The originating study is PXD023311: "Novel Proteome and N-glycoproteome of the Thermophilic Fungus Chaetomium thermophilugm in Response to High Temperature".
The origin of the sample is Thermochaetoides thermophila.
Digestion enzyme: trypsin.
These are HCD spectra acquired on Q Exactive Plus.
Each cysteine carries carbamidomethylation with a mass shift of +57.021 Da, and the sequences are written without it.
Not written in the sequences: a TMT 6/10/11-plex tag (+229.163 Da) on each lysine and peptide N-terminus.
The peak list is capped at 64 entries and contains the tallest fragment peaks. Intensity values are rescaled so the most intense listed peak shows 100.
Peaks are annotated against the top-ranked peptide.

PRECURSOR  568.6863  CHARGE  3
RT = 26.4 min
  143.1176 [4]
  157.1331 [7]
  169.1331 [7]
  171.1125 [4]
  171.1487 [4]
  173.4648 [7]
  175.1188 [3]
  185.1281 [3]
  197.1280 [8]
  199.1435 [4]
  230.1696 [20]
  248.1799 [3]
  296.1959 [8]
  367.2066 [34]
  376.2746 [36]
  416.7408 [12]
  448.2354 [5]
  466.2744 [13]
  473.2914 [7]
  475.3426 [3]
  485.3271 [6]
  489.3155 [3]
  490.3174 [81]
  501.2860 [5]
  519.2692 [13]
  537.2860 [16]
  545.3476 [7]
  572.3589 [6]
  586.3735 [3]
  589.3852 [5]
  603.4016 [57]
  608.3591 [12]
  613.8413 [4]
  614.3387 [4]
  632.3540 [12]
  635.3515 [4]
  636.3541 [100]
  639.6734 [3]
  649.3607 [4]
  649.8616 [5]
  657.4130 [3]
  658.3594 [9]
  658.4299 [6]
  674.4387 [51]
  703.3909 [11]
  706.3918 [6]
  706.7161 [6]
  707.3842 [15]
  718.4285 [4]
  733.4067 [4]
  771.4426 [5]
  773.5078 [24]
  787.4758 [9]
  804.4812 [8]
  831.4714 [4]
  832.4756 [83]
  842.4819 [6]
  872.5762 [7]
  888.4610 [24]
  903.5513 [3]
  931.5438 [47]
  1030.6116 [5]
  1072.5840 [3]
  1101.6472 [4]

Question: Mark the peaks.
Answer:
m/z 143.1176: internal VA-CO
m/z 157.1331: internal AI-CO
m/z 169.1331: internal VP-CO
m/z 171.1125: internal VA
m/z 171.1487: internal VV-CO
m/z 185.1281: internal AI
m/z 197.1280: internal VP
m/z 199.1435: internal VV
m/z 230.1696: cleaved tag
m/z 296.1959: internal VPV
m/z 376.2746: y1
m/z 473.2914: y2-NH3
m/z 490.3174: y2
m/z 537.2860: b3
m/z 586.3735: y3-NH3
m/z 603.4016: y3
m/z 608.3591: a4
m/z 636.3541: b4
m/z 657.4130: y4-NH3
m/z 674.4387: y4
m/z 733.4067: b5
m/z 773.5078: y5
m/z 804.4812: a6
m/z 832.4756: b6
m/z 872.5762: y6
m/z 903.5513: a7
m/z 931.5438: b7
m/z 1030.6116: b8
m/z 1101.6472: b9

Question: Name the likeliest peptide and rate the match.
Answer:
- SYGVPVVVAINK [0.99]

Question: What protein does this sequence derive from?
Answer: C-1-tetrahydrofolate synthase, cytoplasmic (CTHT_0045900, G0S9H4, Chaetomium thermophilum), residues 885 to 896.

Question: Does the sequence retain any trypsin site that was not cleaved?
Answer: No site was missed.